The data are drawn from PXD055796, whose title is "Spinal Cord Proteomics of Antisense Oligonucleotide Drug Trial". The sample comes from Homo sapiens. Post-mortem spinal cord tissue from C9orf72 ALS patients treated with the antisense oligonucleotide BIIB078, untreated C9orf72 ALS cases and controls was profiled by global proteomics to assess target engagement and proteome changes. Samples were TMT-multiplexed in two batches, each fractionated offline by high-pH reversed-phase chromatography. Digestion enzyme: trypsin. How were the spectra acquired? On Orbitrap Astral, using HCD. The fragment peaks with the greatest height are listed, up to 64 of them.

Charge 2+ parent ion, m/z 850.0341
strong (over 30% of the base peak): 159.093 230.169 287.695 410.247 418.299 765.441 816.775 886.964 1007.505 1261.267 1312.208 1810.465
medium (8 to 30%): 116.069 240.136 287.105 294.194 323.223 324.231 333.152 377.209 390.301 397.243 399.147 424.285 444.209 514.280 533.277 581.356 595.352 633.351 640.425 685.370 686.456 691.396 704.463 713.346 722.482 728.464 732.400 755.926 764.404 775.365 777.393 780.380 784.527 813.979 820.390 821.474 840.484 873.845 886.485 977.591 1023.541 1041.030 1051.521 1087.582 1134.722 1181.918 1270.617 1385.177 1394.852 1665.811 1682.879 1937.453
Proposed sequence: [+304.2071]-LFEALVGTLK[+304.2071] (very low, 30%); or something unlisted (medium, 70%)
Peak assignments: 418.299 is b1+, 765.441 is b4+, 722.482 is y4+, 390.301 is a1+, 704.463 is y4-H2O+, 1134.722 is y8+, 977.591 is b6+